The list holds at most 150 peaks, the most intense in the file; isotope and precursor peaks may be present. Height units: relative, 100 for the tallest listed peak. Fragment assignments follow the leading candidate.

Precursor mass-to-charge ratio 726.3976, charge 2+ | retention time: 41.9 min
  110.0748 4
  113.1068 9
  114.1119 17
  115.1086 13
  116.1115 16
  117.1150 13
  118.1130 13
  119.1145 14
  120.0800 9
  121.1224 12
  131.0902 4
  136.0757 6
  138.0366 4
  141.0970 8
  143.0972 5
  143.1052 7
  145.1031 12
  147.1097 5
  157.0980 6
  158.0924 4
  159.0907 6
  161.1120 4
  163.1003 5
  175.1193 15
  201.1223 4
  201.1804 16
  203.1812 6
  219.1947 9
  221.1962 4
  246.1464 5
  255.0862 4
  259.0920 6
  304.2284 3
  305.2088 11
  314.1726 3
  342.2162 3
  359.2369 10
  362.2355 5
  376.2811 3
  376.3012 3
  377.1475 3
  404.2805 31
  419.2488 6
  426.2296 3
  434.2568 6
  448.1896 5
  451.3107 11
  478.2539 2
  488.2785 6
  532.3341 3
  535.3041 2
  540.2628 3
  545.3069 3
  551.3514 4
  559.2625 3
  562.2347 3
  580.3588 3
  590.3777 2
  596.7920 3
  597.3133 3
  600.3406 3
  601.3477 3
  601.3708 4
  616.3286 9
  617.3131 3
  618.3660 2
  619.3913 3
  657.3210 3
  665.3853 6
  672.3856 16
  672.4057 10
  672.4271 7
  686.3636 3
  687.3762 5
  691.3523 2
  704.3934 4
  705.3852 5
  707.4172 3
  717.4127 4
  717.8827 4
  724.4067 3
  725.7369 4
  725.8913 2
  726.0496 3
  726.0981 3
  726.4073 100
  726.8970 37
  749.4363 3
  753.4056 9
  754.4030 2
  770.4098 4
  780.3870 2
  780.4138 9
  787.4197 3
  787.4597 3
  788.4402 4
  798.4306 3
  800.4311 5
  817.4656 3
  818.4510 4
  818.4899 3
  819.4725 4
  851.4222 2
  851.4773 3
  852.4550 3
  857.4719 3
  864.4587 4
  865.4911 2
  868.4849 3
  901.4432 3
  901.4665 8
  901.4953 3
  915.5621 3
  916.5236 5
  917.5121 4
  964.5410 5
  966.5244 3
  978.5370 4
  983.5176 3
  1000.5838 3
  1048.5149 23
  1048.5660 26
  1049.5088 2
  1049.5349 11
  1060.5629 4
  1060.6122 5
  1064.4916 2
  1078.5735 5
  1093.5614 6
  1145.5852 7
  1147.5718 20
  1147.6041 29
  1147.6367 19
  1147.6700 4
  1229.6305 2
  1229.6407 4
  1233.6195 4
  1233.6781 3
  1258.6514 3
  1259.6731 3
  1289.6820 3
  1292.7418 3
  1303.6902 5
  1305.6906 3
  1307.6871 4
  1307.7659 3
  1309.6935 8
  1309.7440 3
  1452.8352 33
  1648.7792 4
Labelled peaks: 175.1193 is y1, 359.2369 is y3, 488.2785 is y4, 601.3708 is y5, 672.4057 is y6, 787.4197 is y7, 901.4665 is y8, 404.2805 is b1, 551.3514 is b2, 665.3853 is b3, 780.4138 is b4, 964.5410 is b6, 1093.5614 is b7, 158.0924 is y1-NH3, 342.2162 is y3-NH3, 770.4098 is y7-NH3, 1147.6041 is b8-NH3, 1259.6731 is b9-H2O, 376.2811 is a1, 717.4127 is p-H2O²⁺, 717.8827 is p-NH3²⁺, 726.4073 is p²⁺, 305.2088 is tag ion, 113.1068 is reporter ion, 114.1119 is reporter ion, 115.1086 is reporter ion, 116.1115 is reporter ion, 117.1150 is reporter ion, 118.1130 is reporter ion, 119.1145 is reporter ion, 121.1224 is reporter ion
Leading candidate: (+304.21)-VFNDAIEALR (confidence 0.99)
Modified residues: an iTRAQ 8-plex tag on the N-terminus
Formula: C58[13C]7H106N17[15N]O19
Precursor mass error: -19.3 ppm
Matched intensity: 37%
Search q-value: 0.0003

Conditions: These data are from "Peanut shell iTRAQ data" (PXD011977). Derived from Arachis hypogaea. Sample conditions: run type: fraction series; material: shell; extract: high-pH reversed-phase peptide fraction; itraq channels: mixed treatment conditions. The digesting enzyme was trypsin. The experiment used TripleTOF 5600 as its mass spectrometer.